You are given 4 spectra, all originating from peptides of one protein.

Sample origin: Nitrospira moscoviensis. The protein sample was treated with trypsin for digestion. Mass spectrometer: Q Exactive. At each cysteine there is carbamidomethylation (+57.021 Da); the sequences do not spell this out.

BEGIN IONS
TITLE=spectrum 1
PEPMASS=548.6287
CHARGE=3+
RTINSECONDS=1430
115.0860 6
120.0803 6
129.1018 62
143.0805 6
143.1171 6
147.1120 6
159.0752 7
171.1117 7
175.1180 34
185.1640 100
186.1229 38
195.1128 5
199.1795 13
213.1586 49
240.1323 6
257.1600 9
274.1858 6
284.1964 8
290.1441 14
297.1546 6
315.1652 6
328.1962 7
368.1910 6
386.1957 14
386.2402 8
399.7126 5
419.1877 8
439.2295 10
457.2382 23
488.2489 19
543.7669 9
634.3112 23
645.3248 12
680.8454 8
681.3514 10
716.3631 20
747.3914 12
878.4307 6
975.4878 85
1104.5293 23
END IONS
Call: LVAAGKEPMLSKEDR - 0.99
Identified fragments: internal AA-CO 115.0860, internal AA 143.0805, internal VA-CO 143.1171, internal VA 171.1117, y1 175.1180, a2 185.1640, internal GK 186.1229, b2 213.1586, internal AGK 257.1600, b3 284.1964, y2 290.1441, internal GKE-H2O 297.1546, internal GKE 315.1652, internal AAGK 328.1962, y3 419.1877, y8 2+ 488.2489, y9-H2O 2+ 543.7669, y5 634.3112, y11 2+ 645.3248, y12 2+ 680.8454, y12 2+ isotope 681.3514, y13 2+ 716.3631, y6 747.3914, y7 878.4307, y8 975.4878, y9 1104.5293

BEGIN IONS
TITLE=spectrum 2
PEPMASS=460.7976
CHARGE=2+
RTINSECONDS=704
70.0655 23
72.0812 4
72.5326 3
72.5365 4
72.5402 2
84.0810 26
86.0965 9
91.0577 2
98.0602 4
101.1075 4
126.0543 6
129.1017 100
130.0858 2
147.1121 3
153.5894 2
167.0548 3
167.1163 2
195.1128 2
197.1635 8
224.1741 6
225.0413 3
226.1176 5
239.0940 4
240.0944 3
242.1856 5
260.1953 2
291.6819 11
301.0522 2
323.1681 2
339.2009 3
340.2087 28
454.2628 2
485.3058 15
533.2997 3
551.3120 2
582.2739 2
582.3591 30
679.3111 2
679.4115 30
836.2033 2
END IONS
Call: KIPPPQLK - 0.99
Identified fragments: imm P 70.0655, imm K-NH3 84.0810, imm L/I 86.0965, a1 101.1075, y1-H2O 129.1017, y1-NH3 130.0858, y1 147.1121, internal PP-CO 167.1163, internal PP 195.1128, b2-H2O 224.1741, internal PQ 226.1176, b2 242.1856, y2 260.1953, y5 2+ 291.6819, internal PPQ 323.1681, internal PQL 339.2009, y6 2+ 340.2087, y4 485.3058, y5 582.3591, y6 679.4115

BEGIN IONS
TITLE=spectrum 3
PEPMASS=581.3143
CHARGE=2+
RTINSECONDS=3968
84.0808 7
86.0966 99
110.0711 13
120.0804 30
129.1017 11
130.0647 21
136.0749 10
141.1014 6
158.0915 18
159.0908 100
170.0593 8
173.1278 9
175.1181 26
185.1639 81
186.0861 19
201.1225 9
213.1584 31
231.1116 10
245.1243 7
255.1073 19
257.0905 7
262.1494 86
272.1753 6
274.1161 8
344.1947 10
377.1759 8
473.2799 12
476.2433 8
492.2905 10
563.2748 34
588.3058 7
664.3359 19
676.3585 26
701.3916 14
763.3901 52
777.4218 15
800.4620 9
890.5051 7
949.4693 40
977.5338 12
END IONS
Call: VLWSLSVDSR - 0.99
Identified fragments: imm L/I 86.0966, y1-NH3 158.0915, imm W 159.0908, internal SL-CO 173.1278, y1 175.1181, a2 185.1639, internal SL 201.1225, b2 213.1584, y2-NH3 245.1243, y2 262.1494, internal WS 274.1161, y3 377.1759, y4 476.2433, y5 563.2748, y6 676.3585, y7 763.3901, y8 949.4693
Apparently also in the isolation window: NASLLGDFVAR (2+), giving b2 186.0861, y4 492.2905, y6 664.3359, y7 777.4218, y8 890.5051, y9 977.5338

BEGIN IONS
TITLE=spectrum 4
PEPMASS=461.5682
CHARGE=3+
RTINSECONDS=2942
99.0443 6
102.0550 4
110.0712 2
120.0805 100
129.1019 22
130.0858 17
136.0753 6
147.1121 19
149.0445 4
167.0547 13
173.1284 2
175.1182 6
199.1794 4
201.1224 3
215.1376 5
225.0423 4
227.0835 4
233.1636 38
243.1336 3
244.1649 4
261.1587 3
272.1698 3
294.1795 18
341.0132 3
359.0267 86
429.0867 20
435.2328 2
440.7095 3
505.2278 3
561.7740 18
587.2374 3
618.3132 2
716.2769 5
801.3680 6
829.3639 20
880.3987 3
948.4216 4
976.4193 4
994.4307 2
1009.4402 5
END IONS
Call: FILEDREGEFK - 0.99
Identified fragments: imm E 102.0550, imm F 120.0805, y1-H2O 129.1019, y1-NH3 130.0858, y1 147.1121, internal LE-CO 215.1376, a2 233.1636, internal LE 243.1336, b2 261.1587, y2 294.1795, y7 2+ 440.7095, y8 2+ 505.2278, y9 2+ 561.7740, b5 618.3132, y7 880.3987, y8 1009.4402

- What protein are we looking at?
  Uncharacterized protein (NITMOv2_3627, A0A0K2GGQ6).

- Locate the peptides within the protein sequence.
  FILEDREGEFK (44-54), VLWSLSVDSR (182-191), LVAAGKEPMLSKEDR (192-206), KIPPPQLK (216-223).

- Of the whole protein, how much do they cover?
  Coverage: 44 of 332 residues, 13%.